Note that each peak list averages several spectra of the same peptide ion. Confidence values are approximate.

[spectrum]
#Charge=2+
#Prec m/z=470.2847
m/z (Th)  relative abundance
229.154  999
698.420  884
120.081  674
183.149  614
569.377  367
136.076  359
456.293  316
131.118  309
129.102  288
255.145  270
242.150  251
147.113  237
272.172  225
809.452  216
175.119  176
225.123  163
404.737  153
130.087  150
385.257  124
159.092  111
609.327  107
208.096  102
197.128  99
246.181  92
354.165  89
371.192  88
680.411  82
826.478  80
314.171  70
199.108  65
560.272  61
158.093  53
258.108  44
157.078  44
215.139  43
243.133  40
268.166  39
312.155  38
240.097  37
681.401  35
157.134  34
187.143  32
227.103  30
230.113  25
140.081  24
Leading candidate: LQELALPR - 0.99
PTMs: none
Explained intensity: 46%
Protein match: Nickel-binding periplasmic protein (nikA, P33590)
Position in protein: 152-159
Fragment matches:
158.093 → y1-NH3
175.119 → y1
215.139 → int. EL-CO
225.123 → b2-NH3
230.113 → int. QE-CO
240.097 → int. QE-H2O
242.150 → b2
243.133 → int. EL
255.145 → y2-NH3
258.108 → int. QE
272.172 → y2
314.171 → int. ELA
354.165 → b3-NH3
371.192 → b3
385.257 → y3
404.737 → y7-H2O 2+
456.293 → y4
569.377 → y5
680.411 → y6-H2O
698.420 → y6
809.452 → y7-NH3
826.478 → y7

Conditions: The sample under study is from Escherichia coli. Fragmentation was carried out by HCD.